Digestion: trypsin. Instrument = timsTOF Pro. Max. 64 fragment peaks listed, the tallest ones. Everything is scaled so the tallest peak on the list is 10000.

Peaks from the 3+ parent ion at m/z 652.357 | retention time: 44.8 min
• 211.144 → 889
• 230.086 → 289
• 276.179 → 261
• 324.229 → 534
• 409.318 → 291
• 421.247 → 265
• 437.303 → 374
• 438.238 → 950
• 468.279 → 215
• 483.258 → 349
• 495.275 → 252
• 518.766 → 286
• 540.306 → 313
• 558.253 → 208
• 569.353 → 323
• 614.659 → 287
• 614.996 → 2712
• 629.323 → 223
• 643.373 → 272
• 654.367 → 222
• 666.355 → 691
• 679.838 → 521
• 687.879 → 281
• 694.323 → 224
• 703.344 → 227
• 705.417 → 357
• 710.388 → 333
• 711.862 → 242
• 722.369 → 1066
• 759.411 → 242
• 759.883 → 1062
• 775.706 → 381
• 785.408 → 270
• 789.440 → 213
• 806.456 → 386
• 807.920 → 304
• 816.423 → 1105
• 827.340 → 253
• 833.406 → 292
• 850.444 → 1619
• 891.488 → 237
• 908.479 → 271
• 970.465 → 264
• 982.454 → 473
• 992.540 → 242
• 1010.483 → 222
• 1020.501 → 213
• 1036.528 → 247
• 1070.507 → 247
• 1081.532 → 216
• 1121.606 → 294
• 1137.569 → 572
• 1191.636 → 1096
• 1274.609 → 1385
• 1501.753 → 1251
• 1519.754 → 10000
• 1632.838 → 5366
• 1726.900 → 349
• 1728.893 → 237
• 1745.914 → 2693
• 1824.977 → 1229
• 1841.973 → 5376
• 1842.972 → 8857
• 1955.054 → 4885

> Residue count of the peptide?
The peptide has 16 residues.

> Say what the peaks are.
y3 +YQK = 438.238; y7 = 850.444; y8 +W = 1036.528; y8(2+) = 518.766; y9 +T = 1137.569; y10 +H = 1274.609; y12(2+) +PF = 759.883; y13(2+) +I = 816.423; y15 +PI = 1841.973; y15(3+) = 614.659; b2 +IP = 211.144; b3 +I = 324.229; b13(2+) = 759.411; y7-17 = 833.406; y13-17(2+) = 807.920; y14-18 = 1726.900; y15-17 = 1824.977; parent = 1955.054; internal IPFH = 495.275; y15 M+1 = 1842.972

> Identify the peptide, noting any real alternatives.
IPIIPFHTWQANVYQK
Probability correct: 99%